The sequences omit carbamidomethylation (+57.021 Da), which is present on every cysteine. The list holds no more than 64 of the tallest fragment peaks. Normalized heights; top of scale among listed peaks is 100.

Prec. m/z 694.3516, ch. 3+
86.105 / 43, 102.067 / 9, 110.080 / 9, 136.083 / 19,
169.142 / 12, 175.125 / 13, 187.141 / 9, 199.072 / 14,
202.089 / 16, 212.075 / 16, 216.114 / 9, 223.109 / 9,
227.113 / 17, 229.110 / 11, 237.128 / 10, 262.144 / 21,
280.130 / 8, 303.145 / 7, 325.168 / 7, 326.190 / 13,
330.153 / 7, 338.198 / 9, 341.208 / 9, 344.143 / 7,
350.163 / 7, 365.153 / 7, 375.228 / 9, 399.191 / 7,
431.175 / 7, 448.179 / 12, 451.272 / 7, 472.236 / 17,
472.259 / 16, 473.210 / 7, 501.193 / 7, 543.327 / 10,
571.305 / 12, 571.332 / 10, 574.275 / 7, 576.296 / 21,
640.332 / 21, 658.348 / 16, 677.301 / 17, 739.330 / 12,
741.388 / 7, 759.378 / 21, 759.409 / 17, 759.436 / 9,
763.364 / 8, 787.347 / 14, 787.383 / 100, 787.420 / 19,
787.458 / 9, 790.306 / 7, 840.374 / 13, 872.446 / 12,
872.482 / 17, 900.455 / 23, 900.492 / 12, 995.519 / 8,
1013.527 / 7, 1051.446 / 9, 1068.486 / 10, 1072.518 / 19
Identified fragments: [(227.113, "b2-NH3"), (262.144, "y2"), (280.130, "y5-NH3++"), (326.190, "b3-NH3"), (365.153, "int. YSN"), (375.228, "y3"), (472.236, "y4-NH3"), (472.259, "b4"), (543.327, "a5"), (571.332, "b5"), (576.296, "y5"), (640.332, "b6-H2O"), (658.348, "b6"), (759.409, "a7"), (787.383, "b7"), (872.482, "a8"), (900.492, "b8"), (995.519, "b9-H2O"), (1013.527, "b9"), (1051.446, "y9-NH3"), (1068.486, "y9")]
Candidate peptides: {"SRVEVSEILNNTYSNLDK": "confident"}
Modified residues: none; Theoretical neutral mass: 2080.0437 Da; Error: -5.1 ppm; Intensity explained: 42%; Backbone bonds with an ion: 9 of 17; Precursor neutral mass: 2080.033 Da; Residues whose order the peaks leave open: S1-E4, N10-Y13, S14-N15, D17-K18

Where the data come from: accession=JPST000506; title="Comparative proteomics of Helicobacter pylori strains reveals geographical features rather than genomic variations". Experimental condition: organism: Helicobacter pylori. The proteins had been digested by trypsin.